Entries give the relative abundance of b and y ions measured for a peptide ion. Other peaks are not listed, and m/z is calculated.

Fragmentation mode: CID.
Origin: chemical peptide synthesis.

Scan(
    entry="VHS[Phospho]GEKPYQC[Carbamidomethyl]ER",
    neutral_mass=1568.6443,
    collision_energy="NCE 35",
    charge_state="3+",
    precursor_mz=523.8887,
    productMz=[175.119, 232.600, 237.135, 426.687, 461.154, 464.192, 489.708, 583.767, 590.197, 592.251, 667.266, 698.274, 718.292, 755.314, 852.367],
    I=[48, 48, 429, 572, 48, 143, 95, 381, 143, 143, 1000, 95, 95, 48, 238],
    label=["y1", "y3++", "b2", "y6++", "b4", "y3", "b8++", "y9++", "b5", "y4", "y10++", "b11++", "b6", "y5", "y6"]
)

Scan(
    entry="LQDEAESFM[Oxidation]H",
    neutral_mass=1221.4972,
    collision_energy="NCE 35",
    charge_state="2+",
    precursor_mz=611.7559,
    productMz=[242.150, 303.112, 357.177, 450.181, 486.219, 537.213, 555.214, 557.257, 666.255, 686.299, 737.292, 773.331, 866.335, 920.400, 981.362, 1067.435],
    I=[320, 100, 130, 110, 100, 410, 160, 100, 240, 90, 260, 30, 150, 30, 1000, 40],
    label=["b2", "y2", "b3", "y3", "b4", "y4", "y9++", "b5", "y5", "b6", "y6", "b7", "y7", "b8", "y8", "b9"]
)

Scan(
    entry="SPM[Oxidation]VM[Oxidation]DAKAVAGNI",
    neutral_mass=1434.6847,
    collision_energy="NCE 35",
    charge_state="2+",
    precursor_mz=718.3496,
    productMz=[246.145, 303.166, 332.127, 372.224, 374.203, 429.738, 431.196, 473.272, 482.217, 531.752, 544.309, 552.790, 567.270, 578.231, 595.781, 626.307, 652.802, 672.404, 674.834, 693.258, 743.441, 764.295, 858.468, 892.390, 963.427, 1005.503, 1062.496, 1104.572, 1133.533, 1190.554, 1251.607],
    I=[56, 111, 111, 56, 167, 130, 93, 74, 241, 111, 93, 259, 93, 111, 56, 167, 519, 222, 148, 167, 148, 148, 74, 167, 111, 222, 1000, 56, 315, 111, 56],
    label=["y2", "y3", "b3", "y8++", "y4", "y9++", "b4", "y5", "b9++", "b10++", "y6", "y11++", "b11++", "b5", "b12++", "y12++", "b13++", "y7", "y13++", "b6", "y8", "b7", "y9", "b8", "b9", "y10", "b10", "y11", "b11", "b12", "y12"]
)

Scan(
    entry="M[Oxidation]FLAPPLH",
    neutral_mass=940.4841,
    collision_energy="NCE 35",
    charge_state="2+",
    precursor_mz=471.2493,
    productMz=[156.077, 269.161, 295.111, 324.197, 366.214, 397.732, 408.195, 463.266, 479.232, 534.303, 576.285, 647.388, 786.422, 794.456],
    I=[110, 40, 650, 90, 240, 100, 960, 1000, 100, 890, 90, 500, 50, 20],
    label=["y1", "y2", "b2", "y6++", "y3", "y7++", "b3", "y4", "b4", "y5", "b5", "y6", "b7", "y7"]
)

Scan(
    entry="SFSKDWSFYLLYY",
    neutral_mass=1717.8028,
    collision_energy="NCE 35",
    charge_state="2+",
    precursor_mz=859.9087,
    productMz=[322.140, 345.145, 419.690, 450.235, 458.229, 565.262, 571.313, 574.756, 631.298, 687.840, 699.342, 734.376, 742.858, 751.341, 769.372, 816.393, 838.373, 968.476, 985.441, 1148.505, 1154.556, 1261.589, 1374.673, 1484.710],
    I=[50, 520, 30, 60, 120, 40, 90, 70, 300, 800, 60, 230, 150, 540, 940, 330, 760, 50, 360, 330, 110, 390, 1000, 30],
    label=["b3", "y2", "b7++", "b4", "y3", "b5", "y4", "b9++", "b10++", "b11++", "y10++", "y5", "y11++", "b6", "b12++", "y12++", "b7", "y7", "b8", "b9", "y8", "b10", "b11", "y11"]
)